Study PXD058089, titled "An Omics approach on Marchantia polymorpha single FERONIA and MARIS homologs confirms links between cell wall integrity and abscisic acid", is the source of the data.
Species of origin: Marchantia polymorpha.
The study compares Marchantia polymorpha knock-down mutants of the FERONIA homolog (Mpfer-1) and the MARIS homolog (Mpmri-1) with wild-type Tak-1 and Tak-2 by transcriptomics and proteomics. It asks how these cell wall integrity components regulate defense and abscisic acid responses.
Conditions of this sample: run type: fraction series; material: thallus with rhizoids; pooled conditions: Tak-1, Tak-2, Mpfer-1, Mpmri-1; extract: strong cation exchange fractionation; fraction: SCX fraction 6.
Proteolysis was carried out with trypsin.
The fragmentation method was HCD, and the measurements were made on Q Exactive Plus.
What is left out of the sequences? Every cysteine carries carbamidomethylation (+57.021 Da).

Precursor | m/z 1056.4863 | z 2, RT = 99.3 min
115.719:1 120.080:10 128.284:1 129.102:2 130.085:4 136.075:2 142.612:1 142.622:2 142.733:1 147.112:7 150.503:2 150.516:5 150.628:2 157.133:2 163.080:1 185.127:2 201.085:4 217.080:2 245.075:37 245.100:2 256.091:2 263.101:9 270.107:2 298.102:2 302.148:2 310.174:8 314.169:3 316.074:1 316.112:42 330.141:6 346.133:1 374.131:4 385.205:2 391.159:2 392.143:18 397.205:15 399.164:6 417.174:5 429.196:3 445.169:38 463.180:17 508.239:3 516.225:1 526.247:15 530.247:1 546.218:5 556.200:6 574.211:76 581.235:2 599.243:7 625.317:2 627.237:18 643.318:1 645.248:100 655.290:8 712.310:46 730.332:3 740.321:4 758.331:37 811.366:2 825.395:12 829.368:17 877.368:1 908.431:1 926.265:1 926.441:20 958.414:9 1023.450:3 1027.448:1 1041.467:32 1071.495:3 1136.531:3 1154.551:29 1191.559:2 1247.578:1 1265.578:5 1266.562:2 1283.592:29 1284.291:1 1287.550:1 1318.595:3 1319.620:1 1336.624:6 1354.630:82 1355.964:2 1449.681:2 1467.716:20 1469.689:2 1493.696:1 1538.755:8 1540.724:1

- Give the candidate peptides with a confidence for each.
  1. (pyro)-QAFDEAIAELDTLGEESYK (confidence 99%)

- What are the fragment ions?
  b(6) (645.248); y(12) (1354.630); b(5) (574.211); y(6) (712.310); internal DEA (316.112); b(4) (445.169); b(7) (758.331); internal DE (245.075); y(9) (1041.467); y(11) (1283.592); y(10) (1154.551); y(13) (1467.716); y(8) (926.441); internal FDE (392.143); b(6)-H2O (627.237); b(8) (829.368); internal AFDE (463.180); y(3) (397.205); y(4) (526.247); y(7) (825.395); imm(F) (120.080); internal FD (263.101); b(9) (958.414); y(5) (655.290); y(14) (1538.755); y(2) (310.174); y(1) (147.112); b(3) (330.141); y(12)-H2O (1336.624); b(5)-H2O (556.200); a(5) (546.218); a(4) (417.174); y(11)-H2O (1265.578); internal EA (201.085); internal FDE-H2O (374.131); b(7)-H2O (740.321); y(1)-NH3 (130.085); a(7) (730.332); b(10) (1071.495); internal EAI (314.169); y(9)-H2O (1023.450); y(10)-H2O (1136.531); y(4)-H2O (508.239); internal DEAI (429.196); imm(Y) (136.075); y(11)-NH3 (1266.562); internal DEA-H2O (298.102); y(1)-H2O (129.102); internal AI (185.127); a(3) (302.148); internal AI-CO (157.133); internal DT (217.080); internal EAIA (385.205); y(8)-H2O (908.431)

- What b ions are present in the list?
  b3, b4, b5, b6, b7, b8, b9 and b10.

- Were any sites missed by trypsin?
  None present.

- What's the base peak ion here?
  What appears at m/z 645.248 is b(6), namely the first 6 residues (QAFDEA), charge 1+.

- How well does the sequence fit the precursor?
  Calculation gives m/z 1056.4864, hence an error of -0.1 ppm.